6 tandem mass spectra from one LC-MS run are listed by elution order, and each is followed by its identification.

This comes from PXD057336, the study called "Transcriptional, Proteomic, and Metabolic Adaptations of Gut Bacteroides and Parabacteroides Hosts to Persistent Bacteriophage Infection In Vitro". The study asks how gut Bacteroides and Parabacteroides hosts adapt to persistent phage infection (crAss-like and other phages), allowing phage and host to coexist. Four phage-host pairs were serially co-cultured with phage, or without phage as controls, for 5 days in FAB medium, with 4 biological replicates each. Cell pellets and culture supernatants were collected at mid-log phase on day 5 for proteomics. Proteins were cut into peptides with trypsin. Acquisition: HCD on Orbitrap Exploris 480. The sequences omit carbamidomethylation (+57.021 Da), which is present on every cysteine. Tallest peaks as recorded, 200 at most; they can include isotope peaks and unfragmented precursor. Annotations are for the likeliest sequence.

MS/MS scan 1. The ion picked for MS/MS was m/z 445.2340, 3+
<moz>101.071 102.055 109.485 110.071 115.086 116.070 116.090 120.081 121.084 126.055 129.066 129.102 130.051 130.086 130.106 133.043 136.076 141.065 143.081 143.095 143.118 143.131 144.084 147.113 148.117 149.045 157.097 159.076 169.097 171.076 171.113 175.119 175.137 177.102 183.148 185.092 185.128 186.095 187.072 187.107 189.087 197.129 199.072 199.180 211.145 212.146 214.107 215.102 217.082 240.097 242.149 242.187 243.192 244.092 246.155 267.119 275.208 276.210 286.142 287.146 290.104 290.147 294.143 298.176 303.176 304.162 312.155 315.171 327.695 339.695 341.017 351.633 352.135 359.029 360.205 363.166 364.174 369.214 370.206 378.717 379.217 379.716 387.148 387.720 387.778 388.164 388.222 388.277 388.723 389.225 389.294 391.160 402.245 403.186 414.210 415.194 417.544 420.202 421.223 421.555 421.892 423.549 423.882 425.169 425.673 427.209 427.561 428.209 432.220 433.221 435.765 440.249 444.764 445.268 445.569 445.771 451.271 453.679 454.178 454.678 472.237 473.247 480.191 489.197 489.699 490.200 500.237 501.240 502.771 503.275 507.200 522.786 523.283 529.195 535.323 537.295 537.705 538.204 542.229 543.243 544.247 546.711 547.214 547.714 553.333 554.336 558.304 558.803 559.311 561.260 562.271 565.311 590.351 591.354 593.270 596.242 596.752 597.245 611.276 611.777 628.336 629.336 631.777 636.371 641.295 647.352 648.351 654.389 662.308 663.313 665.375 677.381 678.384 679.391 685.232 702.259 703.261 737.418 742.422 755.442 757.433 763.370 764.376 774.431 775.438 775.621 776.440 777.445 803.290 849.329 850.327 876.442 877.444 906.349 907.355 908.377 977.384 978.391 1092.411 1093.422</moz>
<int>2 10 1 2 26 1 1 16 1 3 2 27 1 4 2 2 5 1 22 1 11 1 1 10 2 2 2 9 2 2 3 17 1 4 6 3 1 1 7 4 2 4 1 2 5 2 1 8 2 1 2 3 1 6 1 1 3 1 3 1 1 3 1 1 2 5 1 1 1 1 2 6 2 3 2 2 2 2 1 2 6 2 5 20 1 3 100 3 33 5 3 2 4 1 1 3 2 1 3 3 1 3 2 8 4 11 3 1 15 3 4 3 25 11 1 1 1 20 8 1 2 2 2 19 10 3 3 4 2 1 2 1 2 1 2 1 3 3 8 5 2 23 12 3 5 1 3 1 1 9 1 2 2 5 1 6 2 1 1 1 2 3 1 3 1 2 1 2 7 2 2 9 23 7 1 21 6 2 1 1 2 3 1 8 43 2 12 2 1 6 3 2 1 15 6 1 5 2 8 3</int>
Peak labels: 175.119 y1 +R, 304.162 y2 +E, 432.220 y3 +Q, 561.260 y4 +E, 662.308 y5 +T, 876.442 y7 +LT, 502.771 y8++ +K, 217.082 b2 +ES, 414.210 y3-H2O, 415.194 y3-NH3, 199.072 b2-H2O, 312.155 b3-H2O, 440.249 b4-H2O, 553.333 b5-H2O, 654.389 b6-H2O, 327.695 b6-H2O++, 102.055 a1, 189.087 a2, 101.071 imm. Q, 433.221 y3 isotope, 503.275 y8++ isotope, 554.336 b5-H2O isotope, 663.313 y5 isotope, 877.444 y7 isotope
First choice: ESLKLTTEQER (confidence 0.90)
Formula: C55H96N16O22
Share of listed intensity explained: 10%
Bond coverage: 8 of 10
Probable second peptide in the scan: AAVDAGFCDHDR (3+), giving 143.081 b2, 242.149 b3, 290.147 y2, 542.229 y4, 702.259 y5, 849.329 y6, 906.349 y7, 907.355 b9, 977.384 y8, 1092.411 y9

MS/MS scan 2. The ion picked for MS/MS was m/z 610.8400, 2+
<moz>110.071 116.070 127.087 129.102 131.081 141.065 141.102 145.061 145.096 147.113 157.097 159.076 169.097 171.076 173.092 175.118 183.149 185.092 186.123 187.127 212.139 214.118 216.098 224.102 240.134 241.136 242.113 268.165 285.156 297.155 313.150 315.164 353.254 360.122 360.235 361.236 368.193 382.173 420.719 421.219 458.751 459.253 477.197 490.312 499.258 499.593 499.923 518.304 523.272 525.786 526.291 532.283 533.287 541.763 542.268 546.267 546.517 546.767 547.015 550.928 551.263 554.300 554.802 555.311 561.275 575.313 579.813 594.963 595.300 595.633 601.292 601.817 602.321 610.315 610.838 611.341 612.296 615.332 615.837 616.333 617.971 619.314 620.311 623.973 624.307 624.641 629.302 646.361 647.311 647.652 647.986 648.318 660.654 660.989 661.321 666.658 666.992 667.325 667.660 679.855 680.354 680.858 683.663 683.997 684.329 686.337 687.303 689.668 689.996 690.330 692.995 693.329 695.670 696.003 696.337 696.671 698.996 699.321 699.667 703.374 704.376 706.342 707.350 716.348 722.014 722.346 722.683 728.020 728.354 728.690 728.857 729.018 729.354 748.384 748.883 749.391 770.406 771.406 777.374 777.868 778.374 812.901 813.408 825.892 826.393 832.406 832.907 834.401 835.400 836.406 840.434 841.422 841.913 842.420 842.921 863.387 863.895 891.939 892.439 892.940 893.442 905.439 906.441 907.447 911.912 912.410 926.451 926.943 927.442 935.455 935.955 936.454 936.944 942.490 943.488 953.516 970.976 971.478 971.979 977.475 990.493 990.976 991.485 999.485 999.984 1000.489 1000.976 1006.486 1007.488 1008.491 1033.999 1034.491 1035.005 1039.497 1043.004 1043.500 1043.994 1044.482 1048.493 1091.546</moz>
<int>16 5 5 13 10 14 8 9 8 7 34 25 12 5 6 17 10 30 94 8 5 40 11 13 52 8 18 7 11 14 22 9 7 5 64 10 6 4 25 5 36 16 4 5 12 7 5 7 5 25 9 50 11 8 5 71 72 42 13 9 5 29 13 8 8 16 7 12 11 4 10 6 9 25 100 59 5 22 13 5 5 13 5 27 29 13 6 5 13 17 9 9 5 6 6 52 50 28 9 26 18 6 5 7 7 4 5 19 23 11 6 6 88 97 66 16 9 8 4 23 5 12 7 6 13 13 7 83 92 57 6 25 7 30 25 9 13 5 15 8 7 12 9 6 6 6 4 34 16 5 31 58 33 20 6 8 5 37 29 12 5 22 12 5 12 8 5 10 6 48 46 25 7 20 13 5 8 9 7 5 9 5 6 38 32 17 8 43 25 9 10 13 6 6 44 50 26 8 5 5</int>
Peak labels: 175.118 y1 +R, 575.313 y5, 703.374 y6 +Q, 840.434 y7 +H, 420.719 y7++, 953.516 y8 +I, 525.786 y9++ +P, 554.300 y10++ +G, 268.165 b3 +LGP, 518.304 b5 +IH, 646.361 b6 +Q, 686.337 y6-NH3, 490.312 a5, 602.321 p-NH3++, 610.838 p++, 110.071 imm. H, 421.219 y7++ isotope, 526.291 y9++ isotope, 554.802 y10++ isotope, 611.341 p++ isotope, 704.376 y6 isotope
First choice: LGPIHQGTLER (confidence 0.90)
Formula: C53H89N17O16
Share of listed intensity explained: 11%
Bond coverage: 7 of 10
Probable second peptide in the scan: NVTAGASPM(ox)DIK (2+), giving 147.113 y1, 214.118 b2, 315.164 b3, 601.292 b7, 619.314 y5, 706.342 y6, 834.401 y8, 905.439 y9, 1006.486 y10

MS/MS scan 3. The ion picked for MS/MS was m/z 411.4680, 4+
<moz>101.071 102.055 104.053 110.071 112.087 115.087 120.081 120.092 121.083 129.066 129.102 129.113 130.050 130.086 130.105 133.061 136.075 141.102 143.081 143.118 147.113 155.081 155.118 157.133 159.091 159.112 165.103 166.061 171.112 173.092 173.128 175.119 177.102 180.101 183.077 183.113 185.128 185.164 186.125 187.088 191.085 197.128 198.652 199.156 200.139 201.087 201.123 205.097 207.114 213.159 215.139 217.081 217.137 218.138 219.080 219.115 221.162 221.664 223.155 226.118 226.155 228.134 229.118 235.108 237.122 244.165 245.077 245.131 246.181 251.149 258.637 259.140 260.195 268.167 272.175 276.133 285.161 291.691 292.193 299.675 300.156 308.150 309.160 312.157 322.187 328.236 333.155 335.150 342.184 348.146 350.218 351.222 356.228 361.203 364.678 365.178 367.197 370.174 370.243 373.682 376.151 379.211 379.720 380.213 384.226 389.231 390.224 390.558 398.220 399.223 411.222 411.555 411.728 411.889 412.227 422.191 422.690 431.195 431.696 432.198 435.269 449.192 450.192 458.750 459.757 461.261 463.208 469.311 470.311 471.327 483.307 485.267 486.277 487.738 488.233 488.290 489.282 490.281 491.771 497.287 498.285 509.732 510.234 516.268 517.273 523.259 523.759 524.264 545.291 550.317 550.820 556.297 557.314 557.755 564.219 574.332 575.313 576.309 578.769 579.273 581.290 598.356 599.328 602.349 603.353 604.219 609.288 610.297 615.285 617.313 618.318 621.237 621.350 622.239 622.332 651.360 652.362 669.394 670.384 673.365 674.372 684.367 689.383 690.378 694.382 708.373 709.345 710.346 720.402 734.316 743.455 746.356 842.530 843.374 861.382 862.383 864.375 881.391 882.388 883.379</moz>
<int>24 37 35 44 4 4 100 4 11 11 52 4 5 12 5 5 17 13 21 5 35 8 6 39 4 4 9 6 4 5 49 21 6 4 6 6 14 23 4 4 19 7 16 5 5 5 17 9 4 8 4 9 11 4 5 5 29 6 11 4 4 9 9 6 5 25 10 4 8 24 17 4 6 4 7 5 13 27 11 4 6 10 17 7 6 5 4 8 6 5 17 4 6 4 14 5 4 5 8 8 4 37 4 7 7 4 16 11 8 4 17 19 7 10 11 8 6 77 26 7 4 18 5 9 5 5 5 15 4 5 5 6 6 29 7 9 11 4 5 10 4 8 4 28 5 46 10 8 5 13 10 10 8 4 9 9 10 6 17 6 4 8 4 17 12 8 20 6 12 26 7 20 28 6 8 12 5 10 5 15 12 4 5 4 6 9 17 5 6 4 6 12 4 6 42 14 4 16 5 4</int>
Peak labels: 175.119 y1 +R, 322.187 y2 +F, 379.211 y3 +G, 516.268 y4 +H, 258.637 y4++, 617.313 y5 +T, 309.160 y5++, 746.356 y6 +E, 373.682 y6++, 861.382 y7 +D, 431.195 y7++, 487.738 y8++ +I, 523.259 y9++ +A, 370.243 b4, 469.311 b5 +V, 598.356 b6 +E, 669.394 b7 +A, 300.156 y5-H2O++, 364.678 y6-H2O++, 843.374 y7-H2O, 422.191 y7-H2O++, 578.769 y10-H2O++, 141.102 b3-H2O++, 226.155 b5-H2O++, 228.134 int(GAV), 356.228 int(KGAV), 102.055 imm. E, 110.071 imm. H, 112.087 imm. R-NH3, 120.081 imm. F, 129.113 imm. R, 121.083 imm. F isotope, 259.140 y4++ isotope, 365.178 y6-H2O++ isotope, 380.213 y3 isotope, 422.690 y7-H2O++ isotope, 431.696 y7++ isotope, 432.198 y7++ 2nd isotope, 470.311 b5 isotope, 517.273 y4 isotope, 523.759 y9++ isotope, 524.264 y9++ 2nd isotope, 579.273 y10-H2O++ isotope, 618.318 y5 isotope, 862.383 y7 isotope
First choice: LKGAVEAIDETHGFR (confidence 0.99)
Formula: C72H115N21O23
Share of listed intensity explained: 35%
Bond coverage: 11 of 14
Probable second peptide in the scan: VLHFIGDNCR (3+), giving 213.159 b2, 335.150 y2, 350.218 b3, 449.192 y3, 497.287 b4, 564.219 y4, 621.237 y5, 881.391 y7

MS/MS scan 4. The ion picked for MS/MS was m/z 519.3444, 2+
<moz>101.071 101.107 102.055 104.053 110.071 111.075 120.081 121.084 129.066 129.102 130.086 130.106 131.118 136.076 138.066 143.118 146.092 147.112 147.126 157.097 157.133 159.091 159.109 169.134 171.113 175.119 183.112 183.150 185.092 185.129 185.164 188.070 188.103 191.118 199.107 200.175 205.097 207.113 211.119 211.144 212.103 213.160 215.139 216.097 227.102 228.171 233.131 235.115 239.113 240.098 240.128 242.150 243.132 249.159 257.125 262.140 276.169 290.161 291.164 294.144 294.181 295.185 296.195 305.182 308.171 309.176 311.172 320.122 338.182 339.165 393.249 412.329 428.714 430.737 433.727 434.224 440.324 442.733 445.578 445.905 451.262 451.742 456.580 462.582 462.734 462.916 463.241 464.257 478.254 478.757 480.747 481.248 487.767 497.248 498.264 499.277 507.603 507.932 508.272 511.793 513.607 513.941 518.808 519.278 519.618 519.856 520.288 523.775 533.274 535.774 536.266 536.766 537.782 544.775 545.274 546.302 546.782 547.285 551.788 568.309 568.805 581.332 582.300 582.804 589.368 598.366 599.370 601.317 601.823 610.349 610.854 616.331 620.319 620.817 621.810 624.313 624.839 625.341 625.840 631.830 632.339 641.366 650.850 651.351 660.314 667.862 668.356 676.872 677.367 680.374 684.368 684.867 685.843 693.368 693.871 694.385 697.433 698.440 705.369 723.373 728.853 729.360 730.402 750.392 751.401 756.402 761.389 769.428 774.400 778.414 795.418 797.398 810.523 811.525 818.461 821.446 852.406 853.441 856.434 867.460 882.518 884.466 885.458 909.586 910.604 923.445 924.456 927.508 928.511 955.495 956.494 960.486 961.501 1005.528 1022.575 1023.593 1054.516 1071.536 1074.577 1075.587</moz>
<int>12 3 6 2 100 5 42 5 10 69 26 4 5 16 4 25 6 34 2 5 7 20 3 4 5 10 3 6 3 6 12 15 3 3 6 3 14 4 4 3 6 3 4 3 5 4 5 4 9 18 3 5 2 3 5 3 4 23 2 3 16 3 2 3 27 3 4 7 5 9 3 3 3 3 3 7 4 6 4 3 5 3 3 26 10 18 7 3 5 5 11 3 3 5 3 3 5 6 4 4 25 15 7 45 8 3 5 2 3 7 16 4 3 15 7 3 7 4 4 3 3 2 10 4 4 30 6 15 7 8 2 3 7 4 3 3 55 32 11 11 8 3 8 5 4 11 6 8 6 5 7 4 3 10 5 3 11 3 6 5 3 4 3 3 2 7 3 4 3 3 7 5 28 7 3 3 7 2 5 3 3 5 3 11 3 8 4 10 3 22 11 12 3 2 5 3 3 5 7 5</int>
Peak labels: 175.119 y1 +R, 598.366 y5, 697.433 y6 +V, 810.523 y7 +I, 909.586 y8 +V, 228.171 b2 +KV, 440.324 b4 +IV, 581.332 y5-NH3, 211.144 b2-NH3, 101.107 a1, 200.175 a2, 412.329 a4, 599.370 y5 isotope, 698.440 y6 isotope, 811.525 y7 isotope
First choice: KVIVPLVNR (confidence 0.90)
Formula: C48H88N14O11
Share of listed intensity explained: 8%
Bond coverage: 5 of 8
Probable second peptide in the scan: GIHPENYRPVVFK (3+), giving 147.112 y1, 171.113 b2, 294.181 y2, 308.171 b3, 393.249 y3, 589.368 y5, 1022.575 y8

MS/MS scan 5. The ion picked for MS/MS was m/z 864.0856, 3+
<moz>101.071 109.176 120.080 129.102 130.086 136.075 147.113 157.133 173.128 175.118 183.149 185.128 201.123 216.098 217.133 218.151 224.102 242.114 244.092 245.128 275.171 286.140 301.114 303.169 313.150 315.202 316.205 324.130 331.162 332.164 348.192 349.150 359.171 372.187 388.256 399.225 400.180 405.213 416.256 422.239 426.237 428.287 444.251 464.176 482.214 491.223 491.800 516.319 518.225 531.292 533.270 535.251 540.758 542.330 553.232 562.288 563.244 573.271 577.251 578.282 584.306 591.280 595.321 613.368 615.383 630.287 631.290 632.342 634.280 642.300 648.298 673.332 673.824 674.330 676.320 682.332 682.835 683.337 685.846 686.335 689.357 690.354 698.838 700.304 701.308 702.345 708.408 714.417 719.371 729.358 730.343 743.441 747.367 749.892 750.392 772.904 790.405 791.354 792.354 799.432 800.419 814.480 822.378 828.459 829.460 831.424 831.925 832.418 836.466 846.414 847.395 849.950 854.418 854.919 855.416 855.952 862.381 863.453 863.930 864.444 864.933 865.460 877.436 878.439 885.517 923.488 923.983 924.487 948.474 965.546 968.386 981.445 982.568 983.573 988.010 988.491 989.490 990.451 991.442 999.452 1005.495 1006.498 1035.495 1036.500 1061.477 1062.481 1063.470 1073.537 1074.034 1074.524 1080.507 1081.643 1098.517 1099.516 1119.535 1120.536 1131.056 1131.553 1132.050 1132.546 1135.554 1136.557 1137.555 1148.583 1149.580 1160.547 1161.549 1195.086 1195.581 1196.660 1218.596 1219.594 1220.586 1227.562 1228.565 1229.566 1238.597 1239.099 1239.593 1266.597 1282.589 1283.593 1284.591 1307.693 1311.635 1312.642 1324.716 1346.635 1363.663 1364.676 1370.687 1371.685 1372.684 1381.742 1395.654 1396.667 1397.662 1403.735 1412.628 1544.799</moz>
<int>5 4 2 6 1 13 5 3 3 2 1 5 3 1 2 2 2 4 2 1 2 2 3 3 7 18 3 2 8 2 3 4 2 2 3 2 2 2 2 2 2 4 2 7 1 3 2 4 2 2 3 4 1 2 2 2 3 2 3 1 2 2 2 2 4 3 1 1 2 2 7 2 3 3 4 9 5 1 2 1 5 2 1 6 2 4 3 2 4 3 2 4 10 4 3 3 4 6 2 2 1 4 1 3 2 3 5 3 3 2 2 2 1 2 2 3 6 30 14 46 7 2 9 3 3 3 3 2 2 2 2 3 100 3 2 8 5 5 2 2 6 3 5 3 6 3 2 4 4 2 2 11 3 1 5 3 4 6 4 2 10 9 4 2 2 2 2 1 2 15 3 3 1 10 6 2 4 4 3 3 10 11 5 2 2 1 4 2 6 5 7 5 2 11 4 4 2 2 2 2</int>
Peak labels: 175.118 y1 +R, 531.292 y5, 689.357 y7 +GT, 790.405 y8 +T, 877.436 y9 +S, 948.474 y10 +A, 1005.495 y11 +G, 1119.535 y12 +N, 1266.597 y13 +F, 1363.663 y14 +P, 682.332 y14++, 553.232 b5, 700.304 b6 +F, 999.452 b9 +PTT, 1098.517 b10 +V, 1227.562 b11 +E, 1346.635 y14-NH3, 673.332 y14-H2O++, 673.824 y14-NH3++, 981.445 b9-H2O, 491.223 b9-H2O++, 1080.507 b10-H2O, 540.758 b10-H2O++, 120.080 imm. F, 674.330 y14-NH3++ isotope, 682.835 y14++ isotope, 683.337 y14++ 2nd isotope, 690.354 y7 isotope, 701.308 b6 isotope, 878.439 y9 isotope, 1006.498 y11 isotope, 1099.516 b10 isotope, 1120.536 y12 isotope, 1228.565 b11 isotope, 1229.566 b11 2nd isotope, 1364.676 y14 isotope
First choice: AETHNFPTTVEPFNGASTGTGGEIR (confidence 0.90)
Formula: C111H168N32O40
Share of listed intensity explained: 15%
Bond coverage: 14 of 24
Probable second peptide in the scan: ALYGQDVPAAQVQLQK (2+), giving 147.113 y1, 185.128 b2, 275.171 y2, 348.192 b3, 388.256 y3, 405.213 b4, 533.270 b5, 615.383 y5, 648.298 b6, 743.441 y6, 747.367 b7, 814.480 y7, 885.517 y8, 982.568 y9, 1196.660 y11, 1324.716 y12, 1381.742 y13, 1544.799 y14

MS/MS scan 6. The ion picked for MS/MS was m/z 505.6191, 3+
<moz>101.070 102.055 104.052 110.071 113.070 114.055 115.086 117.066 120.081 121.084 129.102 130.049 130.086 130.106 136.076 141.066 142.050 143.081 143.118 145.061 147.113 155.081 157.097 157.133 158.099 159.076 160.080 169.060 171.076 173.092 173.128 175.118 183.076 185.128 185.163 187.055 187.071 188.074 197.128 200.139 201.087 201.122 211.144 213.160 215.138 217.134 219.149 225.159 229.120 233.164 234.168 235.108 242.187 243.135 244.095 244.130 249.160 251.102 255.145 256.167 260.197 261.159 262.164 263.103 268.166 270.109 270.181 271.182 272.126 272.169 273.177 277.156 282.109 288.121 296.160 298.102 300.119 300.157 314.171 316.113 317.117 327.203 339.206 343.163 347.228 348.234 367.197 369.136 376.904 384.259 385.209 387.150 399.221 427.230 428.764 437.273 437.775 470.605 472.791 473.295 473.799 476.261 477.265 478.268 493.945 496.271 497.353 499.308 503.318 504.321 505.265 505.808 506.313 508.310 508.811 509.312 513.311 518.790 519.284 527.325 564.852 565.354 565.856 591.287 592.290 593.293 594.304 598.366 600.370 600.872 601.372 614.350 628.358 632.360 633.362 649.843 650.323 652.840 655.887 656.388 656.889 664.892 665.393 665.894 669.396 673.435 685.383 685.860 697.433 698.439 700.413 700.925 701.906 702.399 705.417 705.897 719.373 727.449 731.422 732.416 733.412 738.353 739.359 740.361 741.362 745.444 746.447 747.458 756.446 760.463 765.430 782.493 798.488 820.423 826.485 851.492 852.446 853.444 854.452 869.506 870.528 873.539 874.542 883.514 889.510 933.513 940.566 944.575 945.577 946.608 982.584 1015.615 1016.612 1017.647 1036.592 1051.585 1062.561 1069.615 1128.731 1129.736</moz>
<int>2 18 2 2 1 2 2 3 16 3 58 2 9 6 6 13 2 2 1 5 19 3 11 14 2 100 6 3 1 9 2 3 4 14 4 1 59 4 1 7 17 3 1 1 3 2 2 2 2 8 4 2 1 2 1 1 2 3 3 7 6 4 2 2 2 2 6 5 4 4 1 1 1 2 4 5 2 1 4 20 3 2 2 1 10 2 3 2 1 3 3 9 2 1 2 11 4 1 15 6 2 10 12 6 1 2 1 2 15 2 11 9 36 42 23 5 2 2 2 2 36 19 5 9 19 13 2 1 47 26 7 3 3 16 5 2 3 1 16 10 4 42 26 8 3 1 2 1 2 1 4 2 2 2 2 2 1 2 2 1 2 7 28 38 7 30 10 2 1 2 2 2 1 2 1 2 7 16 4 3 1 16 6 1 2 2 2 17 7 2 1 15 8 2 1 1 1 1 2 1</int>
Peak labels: 147.113 y1 +K, 260.197 y2 +L, 347.228 y3 +S, 503.318 y5 +GV, 632.360 y6 +E, 745.444 y7 +L, 873.539 y8 +K, 437.273 y8++, 944.575 y9 +A, 472.791 y9++, 1015.615 y10 +A, 508.310 y10++, 564.852 y11++ +L, 600.370 y12++ +A, 664.892 y13++ +E, 700.413 y14++ +A, 187.071 b2 +DA, 316.113 b3 +E, 387.150 b4 +A, 129.102 y1-H2O, 130.086 y1-NH3, 242.187 y2-H2O, 215.138 y4-NH3++, 614.350 y6-H2O, 428.764 y8-NH3++, 499.308 y10-H2O++, 655.887 y13-H2O++, 169.060 b2-H2O, 298.102 b3-H2O, 369.136 b4-H2O, 159.076 a2, 288.121 a3, 115.086 int(AA-CO), 143.081 int(AA), 157.133 int(AL-CO), 173.092 int(AE-CO), 173.128 int(SL-CO), 183.076 int(AE-H2O), 185.128 int(AL), 200.139 int(AK), 201.087 int(AE), 201.122 int(SL), 243.135 int(LE), 244.130 int(GVS), 256.167 int(ALA), 272.126 int(AEA), 296.160 int(EAL-H2O), 300.157 int(LEG), 314.171 int(EAL), 327.203 int(ALAA), 384.259 int(LAAK), 385.209 int(AEAL), 399.221 int(LEGV), 102.055 imm. E, 130.106 y1-H2O isotope, 160.080 a2 isotope, 188.074 b2 isotope, 317.117 b3 isotope, 348.234 y3 isotope, 437.775 y8++ isotope, 473.295 y9++ isotope, 473.799 y9++ 2nd isotope, 504.321 y5 isotope, 508.811 y10++ isotope, 509.312 y10++ 2nd isotope, 565.354 y11++ isotope, 565.856 y11++ 2nd isotope, 600.872 y12++ isotope, 601.372 y12++ 2nd isotope, 633.362 y6 isotope, 656.388 y13-H2O++ isotope, 656.889 y13-H2O++ 2nd isotope, 665.393 y13++ isotope, 665.894 y13++ 2nd isotope, 746.447 y7 isotope, 874.542 y8 isotope, 945.577 y9 isotope, 1016.612 y10 isotope
First choice: DAEALAAKLEGVSLK (confidence 0.99)
Formula: C66H115N17O23
Share of listed intensity explained: 67%
Bond coverage: 13 of 14
Protein match: Large ribosomal subunit protein bL9 (rplI, A0A139KNQ1)
Probable second peptide in the scan: GVIFDGFPR (2+), giving 157.097 b2, 175.118 y1, 270.181 b3, 272.169 y2, 476.261 y4, 591.287 y5, 738.353 y6